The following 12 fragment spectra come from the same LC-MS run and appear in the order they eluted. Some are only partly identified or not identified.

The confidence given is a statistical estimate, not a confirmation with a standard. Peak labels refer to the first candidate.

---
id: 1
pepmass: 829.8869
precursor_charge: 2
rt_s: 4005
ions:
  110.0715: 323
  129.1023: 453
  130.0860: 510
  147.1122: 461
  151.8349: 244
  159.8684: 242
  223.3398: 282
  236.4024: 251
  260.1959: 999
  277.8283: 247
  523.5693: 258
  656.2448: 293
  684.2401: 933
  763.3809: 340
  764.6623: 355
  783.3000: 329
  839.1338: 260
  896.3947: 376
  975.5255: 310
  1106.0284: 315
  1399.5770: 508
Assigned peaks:
y1 147.1122
y2 260.1959
y7 763.3809
y9 975.5255
b6 684.2401
b7 783.3000
b8 896.3947
b13 1399.5770
y1-H2O 129.1023
y1-NH3 130.0860
a6 656.2448
imm H 110.0715
Hits:
* (pyro)-QSC(cam)TSHVLATDTDIK (confidence 90%)

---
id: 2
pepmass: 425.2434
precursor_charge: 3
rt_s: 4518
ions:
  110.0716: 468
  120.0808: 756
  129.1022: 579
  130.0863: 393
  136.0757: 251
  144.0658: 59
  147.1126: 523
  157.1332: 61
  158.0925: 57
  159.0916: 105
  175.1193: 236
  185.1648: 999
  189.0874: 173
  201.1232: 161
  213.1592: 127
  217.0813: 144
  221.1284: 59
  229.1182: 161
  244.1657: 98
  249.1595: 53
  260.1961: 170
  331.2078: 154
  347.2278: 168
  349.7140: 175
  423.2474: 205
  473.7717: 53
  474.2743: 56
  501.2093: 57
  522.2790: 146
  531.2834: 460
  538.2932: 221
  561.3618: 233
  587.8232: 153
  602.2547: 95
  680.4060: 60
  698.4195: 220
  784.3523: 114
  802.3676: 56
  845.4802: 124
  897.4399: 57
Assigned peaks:
y1 147.1126
y2 260.1961
y3 347.2278
y5 561.3618
y6 698.4195
y6++ 349.7140
y7 845.4802
y7++ 423.2474
y8++ 473.7717
y9++ 531.2834
y10++ 587.8232
b2 213.1592
y1-H2O 129.1022
y1-NH3 130.0863
y6-H2O 680.4060
y9-H2O++ 522.2790
a2 185.1648
internal DT-CO 189.0874
internal LS 201.1232
internal DT 217.0813
internal ID 229.1182
internal DTFH 501.2093
imm H 110.0716
imm F 120.0808
y8++ isotope 474.2743
Hits:
* VIDTFHTLSLK (confidence 99%)

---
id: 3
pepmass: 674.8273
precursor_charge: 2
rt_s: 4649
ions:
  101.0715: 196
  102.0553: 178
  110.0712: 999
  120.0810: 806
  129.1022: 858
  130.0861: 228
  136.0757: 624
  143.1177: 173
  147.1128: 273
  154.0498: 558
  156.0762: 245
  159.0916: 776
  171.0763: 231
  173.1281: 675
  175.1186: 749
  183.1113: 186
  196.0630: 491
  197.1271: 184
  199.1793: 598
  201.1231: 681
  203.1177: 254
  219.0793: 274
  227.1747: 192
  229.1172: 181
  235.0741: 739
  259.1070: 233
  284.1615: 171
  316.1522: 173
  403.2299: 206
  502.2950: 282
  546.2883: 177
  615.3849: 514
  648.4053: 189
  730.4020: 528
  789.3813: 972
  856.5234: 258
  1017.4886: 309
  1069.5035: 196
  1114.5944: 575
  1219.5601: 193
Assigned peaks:
y1 175.1186
y7 789.3813
y9 1017.4886
b2 219.0793
imm Q 101.0715
Hits:
* MSLDINTVQDGR (confidence 90%)

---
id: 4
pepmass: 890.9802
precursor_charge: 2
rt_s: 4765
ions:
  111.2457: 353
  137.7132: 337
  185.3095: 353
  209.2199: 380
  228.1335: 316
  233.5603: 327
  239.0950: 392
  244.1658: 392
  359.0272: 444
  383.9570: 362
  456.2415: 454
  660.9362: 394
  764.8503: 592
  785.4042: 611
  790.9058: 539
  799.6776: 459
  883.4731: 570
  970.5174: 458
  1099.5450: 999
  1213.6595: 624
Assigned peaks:
y8 883.4731
y9 970.5174
y10 1099.5450
b4 456.2415
Hits:
* LVQDLLESHTASLQAR (confidence 90%)

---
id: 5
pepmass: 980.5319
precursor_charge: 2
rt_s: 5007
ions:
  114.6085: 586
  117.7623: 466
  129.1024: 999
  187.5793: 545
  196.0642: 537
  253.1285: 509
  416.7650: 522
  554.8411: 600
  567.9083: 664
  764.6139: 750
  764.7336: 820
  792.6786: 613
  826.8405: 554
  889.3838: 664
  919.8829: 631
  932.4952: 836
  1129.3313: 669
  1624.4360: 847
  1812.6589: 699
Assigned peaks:
y9 932.4952
y1-H2O 129.1024
Hits:
* KTVSEQLELSVQDGSVLK (confidence 60%)
* anything else (confidence 40%)

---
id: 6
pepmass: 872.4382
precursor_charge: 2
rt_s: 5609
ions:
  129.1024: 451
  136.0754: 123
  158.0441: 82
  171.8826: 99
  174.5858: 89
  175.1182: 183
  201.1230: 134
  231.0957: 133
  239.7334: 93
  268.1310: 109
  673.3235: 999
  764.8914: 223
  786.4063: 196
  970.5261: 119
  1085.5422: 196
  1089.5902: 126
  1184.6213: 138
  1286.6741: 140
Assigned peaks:
y1 175.1182
y6 673.3235
y7 786.4063
y9 970.5261
y11 1184.6213
a2 201.1230
internal TE 231.0957
Hits:
* EVTETVDALLPQEGSR (confidence 90%)

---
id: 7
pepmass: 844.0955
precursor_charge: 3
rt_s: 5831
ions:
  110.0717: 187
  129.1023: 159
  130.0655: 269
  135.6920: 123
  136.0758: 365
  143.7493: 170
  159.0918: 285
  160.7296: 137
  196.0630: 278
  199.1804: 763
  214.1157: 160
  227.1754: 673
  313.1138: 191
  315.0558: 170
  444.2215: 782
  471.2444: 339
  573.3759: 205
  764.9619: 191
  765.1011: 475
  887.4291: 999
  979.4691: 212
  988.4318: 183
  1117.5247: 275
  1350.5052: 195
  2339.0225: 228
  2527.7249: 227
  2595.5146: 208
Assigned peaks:
y7 887.4291
y7++ 444.2215
y9 1117.5247
b2 227.1754
y16-H2O++ 979.4691
a2 199.1804
imm H 110.0717
imm Y 136.0758
imm W 159.0918
Hits:
* LLTQVYLSHTAWTEPC(cam)QVEVR (confidence 60%)
* anything else (confidence 40%)

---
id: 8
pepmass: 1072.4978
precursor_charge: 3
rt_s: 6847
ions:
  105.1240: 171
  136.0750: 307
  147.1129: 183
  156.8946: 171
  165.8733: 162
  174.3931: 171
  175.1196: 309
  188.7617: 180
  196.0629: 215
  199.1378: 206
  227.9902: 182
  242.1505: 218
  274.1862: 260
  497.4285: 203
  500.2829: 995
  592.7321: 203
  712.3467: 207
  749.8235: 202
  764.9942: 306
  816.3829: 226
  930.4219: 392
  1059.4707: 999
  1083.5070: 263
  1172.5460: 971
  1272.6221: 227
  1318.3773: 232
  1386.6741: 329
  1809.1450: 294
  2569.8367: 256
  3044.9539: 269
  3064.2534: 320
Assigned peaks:
y1 175.1196
y2 274.1862
y4 500.2829
y7 816.3829
y8 930.4219
y9 1059.4707
y10 1172.5460
b2 242.1505
imm Y 136.0750
Hits:
* LQDPKDDDC(cam)PVVDAYVNVIENDSNPEVR (confidence 90%)

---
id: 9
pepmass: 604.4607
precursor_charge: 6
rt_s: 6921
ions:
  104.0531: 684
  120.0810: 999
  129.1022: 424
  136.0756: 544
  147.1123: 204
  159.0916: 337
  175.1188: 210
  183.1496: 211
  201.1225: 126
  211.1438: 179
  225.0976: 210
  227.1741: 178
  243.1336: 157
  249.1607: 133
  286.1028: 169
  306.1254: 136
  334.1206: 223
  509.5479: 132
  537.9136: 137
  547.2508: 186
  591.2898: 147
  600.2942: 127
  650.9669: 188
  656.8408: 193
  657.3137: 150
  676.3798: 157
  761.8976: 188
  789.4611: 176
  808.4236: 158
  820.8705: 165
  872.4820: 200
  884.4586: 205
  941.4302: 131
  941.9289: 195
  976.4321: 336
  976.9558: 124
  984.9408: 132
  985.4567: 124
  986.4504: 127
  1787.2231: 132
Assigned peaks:
y1 147.1123
y7 884.4586
y9++ 600.2942
y10++ 656.8408
y12++ 761.8976
b2 225.0976
b13+++ 509.5479
b14+++ 547.2508
b16++ 941.4302
b17++ 984.9408
y1-H2O 129.1022
y9-H2O++ 591.2898
b17-NH3++ 976.4321
internal PL-CO 183.1496
internal PL 211.1438
internal LI 227.1741
internal EL 243.1336
imm M 104.0531
imm F 120.0810
imm Y 136.0756
imm W 159.0916
b16++ isotope 941.9289
Hits:
* SHFTDKETGQEHELIESMPLLEWFANNYKK (confidence 90%)

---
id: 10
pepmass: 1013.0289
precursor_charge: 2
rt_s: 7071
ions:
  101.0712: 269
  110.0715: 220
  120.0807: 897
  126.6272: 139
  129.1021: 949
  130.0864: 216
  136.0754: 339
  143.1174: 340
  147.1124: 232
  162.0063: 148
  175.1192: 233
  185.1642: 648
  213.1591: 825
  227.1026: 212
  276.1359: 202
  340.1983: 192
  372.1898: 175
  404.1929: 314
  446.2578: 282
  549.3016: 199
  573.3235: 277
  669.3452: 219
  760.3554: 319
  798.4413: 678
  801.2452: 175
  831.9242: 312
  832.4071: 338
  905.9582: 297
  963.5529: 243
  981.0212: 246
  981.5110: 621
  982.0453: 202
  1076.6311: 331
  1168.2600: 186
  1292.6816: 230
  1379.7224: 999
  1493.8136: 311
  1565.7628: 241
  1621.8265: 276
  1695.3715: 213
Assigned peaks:
y1 175.1192
y5 549.3016
y9 963.5529
y10 1076.6311
y12 1292.6816
y13 1379.7224
b2 276.1359
b3 404.1929
b3-CH4SO 340.1983
precursor-CH4SO++ 981.0212
imm Q 101.0712
Hits:
* M(ox)KQELSSELSTLLSSLSR (confidence 90%)

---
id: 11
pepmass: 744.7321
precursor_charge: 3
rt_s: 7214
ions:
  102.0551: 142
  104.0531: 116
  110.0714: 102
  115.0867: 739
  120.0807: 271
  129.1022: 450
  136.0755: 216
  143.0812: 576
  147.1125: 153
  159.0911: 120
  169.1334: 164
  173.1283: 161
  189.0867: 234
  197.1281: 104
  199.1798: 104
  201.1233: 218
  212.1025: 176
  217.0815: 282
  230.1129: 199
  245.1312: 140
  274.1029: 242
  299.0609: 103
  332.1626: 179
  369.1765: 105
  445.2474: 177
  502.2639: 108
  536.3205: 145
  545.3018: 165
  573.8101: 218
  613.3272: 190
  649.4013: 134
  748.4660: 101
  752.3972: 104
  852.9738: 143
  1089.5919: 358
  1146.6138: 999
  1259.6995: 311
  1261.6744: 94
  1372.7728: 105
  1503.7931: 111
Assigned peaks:
y1 147.1125
y4 536.3205
y5 649.4013
y6 748.4660
y9 1089.5919
y9++ 545.3018
y10 1146.6138
y10++ 573.8101
y11 1259.6995
y12 1372.7728
b2 143.0812
b3 230.1129
y1-H2O 129.1022
b3-H2O 212.1025
a2 115.0867
internal LS-CO 173.1283
internal SE-CO 189.0867
internal LS 201.1233
internal SE 217.0815
internal LM 245.1312
internal SEG 274.1029
internal SLM 332.1626
internal LSLM 445.2474
imm E 102.0551
imm M 104.0531
imm F 120.0807
Hits:
* AASEGLSLMLIGPEDVINFKK (confidence 99%)

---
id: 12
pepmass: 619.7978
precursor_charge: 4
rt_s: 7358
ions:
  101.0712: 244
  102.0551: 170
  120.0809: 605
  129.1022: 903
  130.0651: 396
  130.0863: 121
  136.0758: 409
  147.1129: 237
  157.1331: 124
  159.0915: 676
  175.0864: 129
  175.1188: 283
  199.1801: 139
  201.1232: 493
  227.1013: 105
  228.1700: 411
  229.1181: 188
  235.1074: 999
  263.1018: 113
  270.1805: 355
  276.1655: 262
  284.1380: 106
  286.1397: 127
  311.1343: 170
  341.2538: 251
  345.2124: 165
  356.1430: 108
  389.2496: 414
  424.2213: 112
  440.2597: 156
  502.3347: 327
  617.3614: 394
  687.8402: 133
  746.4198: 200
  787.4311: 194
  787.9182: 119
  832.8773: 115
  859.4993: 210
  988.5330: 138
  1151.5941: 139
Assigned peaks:
y1 147.1129
y3 345.2124
y12++ 687.8402
b2 229.1181
b3 286.1397
y1-H2O 129.1022
y1-NH3 130.0863
a2 201.1232
internal LGV 270.1805
imm Q 101.0712
imm E 102.0551
imm W 159.0915
Hits:
* DLGVTDVLC(cam)EAC(cam)DQLGWAKPTK (confidence 90%)

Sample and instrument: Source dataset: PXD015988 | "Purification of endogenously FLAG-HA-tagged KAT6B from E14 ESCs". The specimen is from Mus musculus. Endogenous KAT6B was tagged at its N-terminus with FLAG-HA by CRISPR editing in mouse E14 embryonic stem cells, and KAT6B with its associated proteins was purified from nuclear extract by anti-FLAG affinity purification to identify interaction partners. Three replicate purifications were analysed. Experimental condition: strain: E14 embryonic stem cells; material: nuclear extract; genotype: endogenous N-terminal FLAG-HA-tagged Kat6b; treatment: FLAG affinity purification, bait KAT6B; extract: anti-FLAG pull-down eluate, in-gel trypsin digest. Protein digestion was performed with trypsin. The peptide ions were fragmented by HCD; the mass spectrometer was Orbitrap Fusion Lumos.